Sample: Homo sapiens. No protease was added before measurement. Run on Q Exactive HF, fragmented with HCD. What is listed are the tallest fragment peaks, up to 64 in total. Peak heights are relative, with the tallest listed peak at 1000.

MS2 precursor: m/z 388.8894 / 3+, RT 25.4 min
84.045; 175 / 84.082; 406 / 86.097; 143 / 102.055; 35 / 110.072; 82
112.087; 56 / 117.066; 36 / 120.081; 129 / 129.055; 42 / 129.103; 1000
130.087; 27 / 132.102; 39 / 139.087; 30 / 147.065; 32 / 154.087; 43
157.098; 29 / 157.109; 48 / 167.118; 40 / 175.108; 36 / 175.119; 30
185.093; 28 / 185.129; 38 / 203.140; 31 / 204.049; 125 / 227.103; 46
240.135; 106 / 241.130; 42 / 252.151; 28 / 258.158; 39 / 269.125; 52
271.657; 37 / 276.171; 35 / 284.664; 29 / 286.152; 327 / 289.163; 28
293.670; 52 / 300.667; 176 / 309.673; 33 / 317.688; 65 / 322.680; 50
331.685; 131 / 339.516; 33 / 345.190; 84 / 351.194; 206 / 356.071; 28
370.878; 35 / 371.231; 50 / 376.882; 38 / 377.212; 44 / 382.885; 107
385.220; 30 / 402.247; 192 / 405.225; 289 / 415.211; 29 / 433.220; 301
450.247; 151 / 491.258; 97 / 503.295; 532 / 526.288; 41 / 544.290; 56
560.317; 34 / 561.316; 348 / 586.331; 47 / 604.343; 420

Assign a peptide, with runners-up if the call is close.
REFKTTNRL - 99%

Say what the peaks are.
| m/z | ion |
|---|---|
| 132.102 | y1 |
| 402.247 | y3 |
| 503.295 | y4 |
| 252.151 | y4²⁺ |
| 604.343 | y5 |
| 286.152 | b2 |
| 433.220 | b3 |
| 561.316 | b4 |
| 331.685 | b5²⁺ |
| 385.220 | y3-NH3 |
| 586.331 | y5-H2O |
| 293.670 | y5-H2O²⁺ |
| 269.125 | b2-NH3 |
| 415.211 | b3-H2O |
| 544.290 | b4-NH3 |
| 322.680 | b5-H2O²⁺ |
| 258.158 | a2 |
| 405.225 | a3 |
| 382.885 | prec-H2O³⁺ |
| 276.171 | internal-FK |
| 84.045 | Imm-E-H2O |
| 84.082 | Imm-K-NH3 |
| 86.097 | Imm-L/I |
| 102.055 | Imm-E |
| 112.087 | Imm-R-NH3 |
| 120.081 | Imm-F |